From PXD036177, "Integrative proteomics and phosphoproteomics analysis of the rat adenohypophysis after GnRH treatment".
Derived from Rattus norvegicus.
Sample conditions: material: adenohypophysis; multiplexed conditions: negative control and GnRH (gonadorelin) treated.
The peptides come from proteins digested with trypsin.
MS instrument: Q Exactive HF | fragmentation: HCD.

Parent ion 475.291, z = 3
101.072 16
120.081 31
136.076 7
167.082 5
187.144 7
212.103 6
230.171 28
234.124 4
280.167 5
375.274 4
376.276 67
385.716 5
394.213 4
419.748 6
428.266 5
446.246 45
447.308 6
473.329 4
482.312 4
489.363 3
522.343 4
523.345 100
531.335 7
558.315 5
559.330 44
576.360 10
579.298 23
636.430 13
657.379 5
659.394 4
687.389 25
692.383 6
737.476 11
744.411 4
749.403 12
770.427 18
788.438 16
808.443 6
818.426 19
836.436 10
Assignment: [TMT6plex]-SEIQTLFK[TMT6plex]
Estimated confidence: very strong, 99%
Formula: C60[13C]8H112N12[15N]2O18 | Bonds covered: 6 of 7 | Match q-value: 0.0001 | Protein match: ADP-ribosylation factor GTPase-activating protein 2 (Arfgap2, Q3MID3) | Residues: 8-15 | Protein's organism: Rattus norvegicus | Measured neutral mass: 1422.851 Da | Stretches of unproven order: S1-E2
Assignments:
101.072 16 immonium Q
120.081 31 immonium F
136.076 7 ?
167.082 5 ?
187.144 7 ?
212.103 6 ?
230.171 28 whole tag
234.124 4 ?
280.167 5 ?
375.274 4 ?
376.276 67 y1
385.716 5 ?
394.213 4 ?
419.748 6 ?
428.266 5 ?
446.246 45 b2
447.308 6 ?
473.329 4 ?
482.312 4 ?
489.363 3 ?
522.343 4 ?
523.345 100 y2
531.335 7 a3
558.315 5 ?
559.330 44 b3
576.360 10 ?
579.298 23 ?
636.430 13 y3
657.379 5 ?
659.394 4 a4
687.389 25 b4
692.383 6 ?
737.476 11 y4
744.411 4 ?
749.403 12 ?
770.427 18 b5-H2O
788.438 16 b5
808.443 6 ?
818.426 19 ?
836.436 10 ?